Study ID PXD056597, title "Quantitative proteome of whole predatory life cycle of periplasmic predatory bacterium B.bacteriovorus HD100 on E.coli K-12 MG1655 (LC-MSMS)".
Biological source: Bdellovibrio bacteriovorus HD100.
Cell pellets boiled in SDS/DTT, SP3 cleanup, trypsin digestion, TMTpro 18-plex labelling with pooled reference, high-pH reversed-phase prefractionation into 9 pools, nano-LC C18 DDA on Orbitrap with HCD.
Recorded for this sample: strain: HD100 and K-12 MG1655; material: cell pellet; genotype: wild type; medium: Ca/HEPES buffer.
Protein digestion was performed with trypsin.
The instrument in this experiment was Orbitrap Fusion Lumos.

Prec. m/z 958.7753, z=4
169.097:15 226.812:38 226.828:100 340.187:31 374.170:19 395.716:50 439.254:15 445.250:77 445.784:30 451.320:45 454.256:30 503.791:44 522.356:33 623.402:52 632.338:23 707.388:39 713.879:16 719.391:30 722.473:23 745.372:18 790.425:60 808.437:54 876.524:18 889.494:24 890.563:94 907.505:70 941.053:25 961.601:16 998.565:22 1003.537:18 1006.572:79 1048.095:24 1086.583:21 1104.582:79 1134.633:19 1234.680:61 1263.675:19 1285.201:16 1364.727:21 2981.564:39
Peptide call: (tmtpro)-TETATVVQETPEFVDEGAK(tmtpro)ETAPAVTAK(tmtpro)
Confidence: 0.99
PTMs: a TMTpro tag on the N-terminus, a TMTpro tag on K19 and a TMTpro tag on K28 | Precursor error: +2.9 ppm | Bond coverage: 17 of 27 | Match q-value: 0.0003 | Source protein: Uncharacterized protein (Bd0214, Q6MR82) | Location: 121-148 | Stretches of unproven order: T1-A4, P11-F13, G17-T21, P23-A24
Labelled peaks:
169.097 15 int(AP)
226.812 38 none
226.828 100 none
340.187 31 none
374.170 19 int(PEF)
395.716 50 none
439.254 15 none
445.250 77 none
445.784 30 y6^2+
451.320 45 y1
454.256 30 none
503.791 44 none
522.356 33 y2
623.402 52 y3
632.338 23 none
707.388 39 b4
713.879 16 none
719.391 30 none
722.473 23 y4
745.372 18 none
790.425 60 b5-H2O
808.437 54 b5
876.524 18 y12^2+
889.494 24 b6-H2O
890.563 94 y6
907.505 70 b6
941.053 25 y13^2+
961.601 16 y7
998.565 22 y14^2+
1003.537 18 none
1006.572 79 b7
1048.095 24 y15^2+
1086.583 21 none
1104.582 79 none
1134.633 19 b8
1234.680 61 y18^2+
1263.675 19 b9
1285.201 16 y19^2+
1364.727 21 b10
2981.564 39 none